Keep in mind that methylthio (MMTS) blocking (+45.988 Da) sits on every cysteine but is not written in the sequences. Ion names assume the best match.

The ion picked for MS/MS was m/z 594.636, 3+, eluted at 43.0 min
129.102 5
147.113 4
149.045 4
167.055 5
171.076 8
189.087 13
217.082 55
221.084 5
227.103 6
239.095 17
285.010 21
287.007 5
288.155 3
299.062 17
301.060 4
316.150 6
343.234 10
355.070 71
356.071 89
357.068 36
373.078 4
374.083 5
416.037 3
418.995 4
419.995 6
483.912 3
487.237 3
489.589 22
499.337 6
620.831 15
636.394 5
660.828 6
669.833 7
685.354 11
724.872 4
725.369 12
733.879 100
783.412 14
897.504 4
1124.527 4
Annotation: 147.113 = y1; 343.234 = y3; 499.337 = y4; 636.394 = y5; 897.504 = y7; 620.831 = y10++; 685.354 = y11++; 733.879 = y12++; 489.589 = y12+++; 783.412 = y13++; 217.082 = b2; 316.150 = b3; 129.102 = y1-H2O; 724.872 = y12-H2O++; 725.369 = y12-NH3++; 189.087 = a2; 288.155 = a3; 227.103 = int PE
Proposed peptide: TDVPESQQNFHRPVK
Posterior probability: 99%
Calculated monoisotopic mass: 1780.8856 Da; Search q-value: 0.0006; Protein match: PHD finger protein 3 (PHF3, Q92576); Protein positions: 532-546; Taxon: Homo sapiens; Observed mass: 1780.886 Da; Specificity: one end was not made by the enzyme; Residues whose order the peaks leave open: T1-D2, S6-Q8, N9-F10, P13-V14

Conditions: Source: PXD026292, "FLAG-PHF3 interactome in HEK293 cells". The specimen is from Homo sapiens. Experimental condition: strain: HEK293T; material: cells (anti-FLAG immunoprecipitate); time: 48 h after transfection. Peptides were generated by digestion with trypsin. Run on Q Exactive, fragmented with HCD.